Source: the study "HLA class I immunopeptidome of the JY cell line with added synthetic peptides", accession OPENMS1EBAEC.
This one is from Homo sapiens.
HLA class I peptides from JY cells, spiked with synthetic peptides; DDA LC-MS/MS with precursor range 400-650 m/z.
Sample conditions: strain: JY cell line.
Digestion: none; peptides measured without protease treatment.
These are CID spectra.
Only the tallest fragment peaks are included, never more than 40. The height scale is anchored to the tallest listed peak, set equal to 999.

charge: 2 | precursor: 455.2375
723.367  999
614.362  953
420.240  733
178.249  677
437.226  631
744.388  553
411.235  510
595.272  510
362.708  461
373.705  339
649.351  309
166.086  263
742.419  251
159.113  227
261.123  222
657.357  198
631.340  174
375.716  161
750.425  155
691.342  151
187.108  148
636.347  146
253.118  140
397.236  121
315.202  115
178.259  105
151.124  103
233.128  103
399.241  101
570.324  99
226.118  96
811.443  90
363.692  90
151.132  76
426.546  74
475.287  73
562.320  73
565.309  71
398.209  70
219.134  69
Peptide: SVKPASSSF (confident, 99%)
Mods: none
Molecular formula: C40H64N10O14
Calculated mass: 908.4603 Da
Precursor error: +0.1 ppm
Protein: Ribosomal biogenesis protein LAS1L (LAS1L, Q9Y4W2)
Taxon: Homo sapiens
Explained peaks:
166.086 y1
253.118 y2
595.272 y6
723.367 y7
187.108 b2
315.202 b3
570.324 b6
657.357 b7
744.388 b8
363.692 b8-H2O²⁺
159.113 a2